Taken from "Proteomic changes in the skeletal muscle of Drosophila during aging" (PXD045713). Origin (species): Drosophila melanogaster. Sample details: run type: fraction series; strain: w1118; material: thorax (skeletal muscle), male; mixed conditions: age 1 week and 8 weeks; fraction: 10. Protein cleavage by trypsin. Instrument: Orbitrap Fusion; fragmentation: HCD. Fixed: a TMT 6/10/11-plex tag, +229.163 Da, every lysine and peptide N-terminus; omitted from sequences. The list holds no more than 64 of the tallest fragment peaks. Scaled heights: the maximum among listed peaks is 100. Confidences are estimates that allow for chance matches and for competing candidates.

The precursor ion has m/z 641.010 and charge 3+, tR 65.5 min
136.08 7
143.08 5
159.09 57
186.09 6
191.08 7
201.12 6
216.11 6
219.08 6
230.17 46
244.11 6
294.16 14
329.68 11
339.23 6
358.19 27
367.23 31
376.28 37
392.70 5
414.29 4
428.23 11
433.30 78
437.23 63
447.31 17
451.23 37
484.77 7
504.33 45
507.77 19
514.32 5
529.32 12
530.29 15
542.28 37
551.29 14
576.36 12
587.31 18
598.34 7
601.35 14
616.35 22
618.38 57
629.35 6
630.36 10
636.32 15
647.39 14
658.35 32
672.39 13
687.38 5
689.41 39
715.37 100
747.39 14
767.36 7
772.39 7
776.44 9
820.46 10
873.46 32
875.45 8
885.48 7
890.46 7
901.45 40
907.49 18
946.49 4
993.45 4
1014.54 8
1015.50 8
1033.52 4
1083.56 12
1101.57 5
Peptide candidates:
1. HYGAGWLSMANAGK, probability 0.99
Mods: only the fixed ones
Molecular formula: C81[13C]8H135N21[15N]2O22S
Monoisotopic mass: 1920.0082 Da
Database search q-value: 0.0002
Measured neutral mass: 1920.008 Da
Stretches of unproven order: none
Explained peaks: 376.28 y1 | 433.30 y2 | 504.33 y3 | 618.38 y4 | 689.41 y5 | 820.46 y6 | 907.49 y7 | 367.23 b1 | 530.29 b2 | 587.31 b3 | 294.16 b3(2+) | 658.35 b4 | 329.68 b4(2+) | 715.37 b5 | 358.19 b5(2+) | 901.45 b6 | 451.23 b6(2+) | 1014.54 b7 | 507.77 b7(2+) | 1101.57 b8 | 551.29 b8(2+) | 601.35 y4-NH3 | 672.39 y5-NH3 | 890.46 y7-NH3 | 1083.56 b8-H2O | 542.28 b8-H2O(2+) | 339.23 a1 | 630.36 a4 | 687.38 a5 | 873.46 a6 | 186.09 int AN | 191.08 int SM-CO | 201.12 int LS | 216.11 int GW-CO | 219.08 int SM | 244.11 int GW | 428.23 int AGWL | 136.08 imm Y | 159.09 imm W | 230.17 whole tag
Probably co-isolated: ALDSMQASLEAEAK, 3+, precursor 641.35. Ions: 414.29 b2 | 447.31 y2 | 529.32 b3 | 576.36 y3 | 616.35 b4 | 647.39 y4 | 747.39 b5 | 776.44 y5 | 875.45 b6 | 946.49 b7 | 1033.52 b8